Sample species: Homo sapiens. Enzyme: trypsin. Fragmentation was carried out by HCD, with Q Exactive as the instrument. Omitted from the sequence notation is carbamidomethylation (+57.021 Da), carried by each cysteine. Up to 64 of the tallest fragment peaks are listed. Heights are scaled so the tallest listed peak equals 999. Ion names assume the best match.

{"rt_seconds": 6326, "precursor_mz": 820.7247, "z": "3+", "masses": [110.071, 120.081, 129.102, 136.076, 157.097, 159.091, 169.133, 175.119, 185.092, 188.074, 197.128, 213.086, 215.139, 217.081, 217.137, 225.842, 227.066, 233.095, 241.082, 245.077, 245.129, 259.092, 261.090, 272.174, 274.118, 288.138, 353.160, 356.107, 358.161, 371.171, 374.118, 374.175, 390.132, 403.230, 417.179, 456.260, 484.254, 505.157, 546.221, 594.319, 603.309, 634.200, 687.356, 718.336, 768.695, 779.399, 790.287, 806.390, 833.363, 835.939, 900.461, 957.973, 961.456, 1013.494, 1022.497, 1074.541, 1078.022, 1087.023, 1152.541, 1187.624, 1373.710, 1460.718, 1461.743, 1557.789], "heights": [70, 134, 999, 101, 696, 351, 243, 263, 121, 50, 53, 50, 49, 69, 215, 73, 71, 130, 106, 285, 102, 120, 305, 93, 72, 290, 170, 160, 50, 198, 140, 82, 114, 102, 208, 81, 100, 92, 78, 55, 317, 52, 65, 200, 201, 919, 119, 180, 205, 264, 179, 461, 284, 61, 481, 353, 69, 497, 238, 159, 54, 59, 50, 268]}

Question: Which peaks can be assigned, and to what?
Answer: 175.119 y1, 403.230 y3, 603.309 y5, 718.336 y6, 833.363 y7, 961.456 y8, 1074.541 y9, 1187.624 y10, 594.319 y10^2, 1373.710 y11, 687.356 y11^2, 1557.789 y13, 779.399 y13^2, 835.939 y14^2, 900.461 y15^2, 957.973 y16^2, 1022.497 y17^2, 1087.023 y18^2, 1152.541 y19^2, 768.695 y19^3, 157.097 b1, 288.138 b2, 417.179 b3, 546.221 b4, 790.287 b6, 1013.494 y17-H2O^2, 129.102 a1, 185.092 internal PS, 217.081 internal ED-CO, 227.066 internal ED-H2O, 233.095 internal ME-CO, 241.082 internal EE-H2O, 245.077 internal ED, 259.092 internal EE, 261.090 internal ME, 274.118 internal SW, 353.160 internal PSW-H2O, 356.107 internal EED-H2O, 358.161 internal DEL, 371.171 internal PSW, 374.118 internal EED, 390.132 internal MEE, 484.254 internal LPSW, 505.157 internal MEED, 159.091 W immonium

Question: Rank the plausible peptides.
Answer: [+43.0058]-LMEEDELPSWIIKDDAEVER [85%]; alternatively anything else [15%]